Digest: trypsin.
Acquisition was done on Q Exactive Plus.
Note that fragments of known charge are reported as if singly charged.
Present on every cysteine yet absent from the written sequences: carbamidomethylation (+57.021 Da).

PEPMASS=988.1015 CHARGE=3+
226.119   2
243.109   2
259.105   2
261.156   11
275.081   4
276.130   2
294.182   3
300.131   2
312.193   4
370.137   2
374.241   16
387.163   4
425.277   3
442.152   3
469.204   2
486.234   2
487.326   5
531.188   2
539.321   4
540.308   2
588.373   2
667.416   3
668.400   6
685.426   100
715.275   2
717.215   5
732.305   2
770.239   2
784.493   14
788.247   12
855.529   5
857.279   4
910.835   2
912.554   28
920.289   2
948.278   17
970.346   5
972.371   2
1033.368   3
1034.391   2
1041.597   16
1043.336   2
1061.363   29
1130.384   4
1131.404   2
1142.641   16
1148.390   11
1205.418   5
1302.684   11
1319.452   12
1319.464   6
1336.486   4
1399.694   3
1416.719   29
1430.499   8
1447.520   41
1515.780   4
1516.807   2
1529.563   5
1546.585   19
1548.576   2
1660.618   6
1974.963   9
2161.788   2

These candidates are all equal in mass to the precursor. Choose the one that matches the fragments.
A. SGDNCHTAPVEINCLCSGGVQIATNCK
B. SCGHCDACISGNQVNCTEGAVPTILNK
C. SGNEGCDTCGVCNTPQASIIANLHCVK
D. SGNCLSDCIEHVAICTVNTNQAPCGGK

Pick B, SCGHCDACISGNQVNCTEGAVPTILNK.

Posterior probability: 99%
Peak labels: y6 685.426 | b13 1447.520 | y13 1416.719 | b9 1061.363 | y9 912.554 | b14 1546.585 | b8 948.278 | y10 1041.597 | y3 374.241 | y11 1142.641 | y7 784.493 | b12 1319.452 | b7 788.247 | y12 1302.684 | b10 1148.390 | y2 261.156 | b13-NH3 1430.499 | b15 1660.618 | y6-NH3 668.400 | b14-NH3 1529.563 | y4 487.326 | y8 855.529 | b6 717.215 | b11 1205.418 | int SGNQ 387.163 | int PTILN 539.321 | int NC 275.081 | int PTI 312.193 | b10-H2O 1130.384 | y14 1515.780 | a9 1033.368 | b4 442.152 | y6-H2O 667.416 | int PTIL 425.277 | y13-NH3 1399.694 | int PTI-H2O 294.182 | int SGN 259.105 | int NQ 243.109 | b16 2+ 910.835 | b20-NH3 2161.788 | b7-H2O 770.239 | int GNQ 300.131 | a8 920.289 | b9 2+ 531.188 | y5 588.373